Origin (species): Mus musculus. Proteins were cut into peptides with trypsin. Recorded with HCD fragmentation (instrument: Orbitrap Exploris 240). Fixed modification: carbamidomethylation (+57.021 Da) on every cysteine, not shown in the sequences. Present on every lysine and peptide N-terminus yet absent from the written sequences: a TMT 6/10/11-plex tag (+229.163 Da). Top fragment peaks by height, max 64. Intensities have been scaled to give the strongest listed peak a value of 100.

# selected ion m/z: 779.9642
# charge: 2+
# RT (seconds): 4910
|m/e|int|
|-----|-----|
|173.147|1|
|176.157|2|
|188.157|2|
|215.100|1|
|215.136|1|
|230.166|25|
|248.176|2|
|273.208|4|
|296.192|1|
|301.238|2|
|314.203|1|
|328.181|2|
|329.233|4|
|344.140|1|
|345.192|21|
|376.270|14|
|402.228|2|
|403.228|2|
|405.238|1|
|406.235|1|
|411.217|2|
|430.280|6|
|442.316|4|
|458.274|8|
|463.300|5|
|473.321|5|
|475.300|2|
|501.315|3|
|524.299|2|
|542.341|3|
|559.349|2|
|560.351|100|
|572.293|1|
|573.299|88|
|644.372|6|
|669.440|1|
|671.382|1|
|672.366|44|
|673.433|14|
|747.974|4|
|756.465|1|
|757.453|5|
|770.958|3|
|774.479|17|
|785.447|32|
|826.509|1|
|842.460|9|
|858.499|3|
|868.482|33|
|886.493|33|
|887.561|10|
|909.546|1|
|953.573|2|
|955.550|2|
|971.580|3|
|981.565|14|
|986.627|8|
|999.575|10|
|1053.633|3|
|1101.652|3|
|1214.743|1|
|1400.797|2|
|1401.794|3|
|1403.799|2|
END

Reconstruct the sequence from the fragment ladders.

Given a precursor m/z of 779.9642 and a charge of 2+, the neutral mass equals 1557.914 Da.

Reading from the C-terminal end, the y series starts at water plus a proton (19.018):
y1 376.270: +357.252 = K(+229.16)
y2 463.300: +87.030 = S
y3 560.351: +97.051 = P
y4 673.433: +113.082 = L/I
y5 774.479: +101.046 = T
y6 887.561: +113.082 = L/I
y7 986.627: +99.066 = V
y8 1101.652: +115.025 = D
y9 1214.743: +113.091 = L/I
Last y ion to whole peptide (MH+): 344.18 = D with the terminal +229.16

b series from the N-terminal end, starting value H+ (1.007):
b1 345.192: +344.185 = D with the terminal +229.16
b2 458.274: +113.082 = L/I
b3 573.299: +115.025 = D
b4 672.366: +99.067 = V
b5 785.447: +113.081 = L/I
b6 886.493: +101.046 = T
b7 999.575: +113.082 = L/I
(MH+ - H2O) less the final b ion: 541.34 = a gap that this step does not resolve

It matches DLDVITIPSK, which is 1557.938 Da by calculation. Note that the steps do not separate L from I.

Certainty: near certain, 99%
Annotated peaks:
| m/z | ion |
|---|---|
| 376.270 | y1 |
| 463.300 | y2 |
| 560.351 | y3 |
| 673.433 | y4 |
| 774.479 | y5 |
| 887.561 | y6 |
| 986.627 | y7 |
| 1101.652 | y8 |
| 1214.743 | y9 |
| 345.192 | b1 |
| 458.274 | b2 |
| 573.299 | b3 |
| 672.366 | b4 |
| 785.447 | b5 |
| 886.493 | b6 |
| 999.575 | b7 |
| 542.341 | y3-H2O |
| 756.465 | y5-H2O |
| 757.453 | y5-NH3 |
| 868.482 | b6-H2O |
| 981.565 | b7-H2O |
| 430.280 | a2 |
| 644.372 | a4 |
| 858.499 | a6 |
| 971.580 | a7 |
| 770.958 | precursor-H2O(2+) |
| 215.100 | internal DV |
| 215.136 | internal IT |
| 296.192 | internal VIT-H2O |
| 314.203 | internal VIT |
| 328.181 | internal LDV |
| 230.166 | whole tag |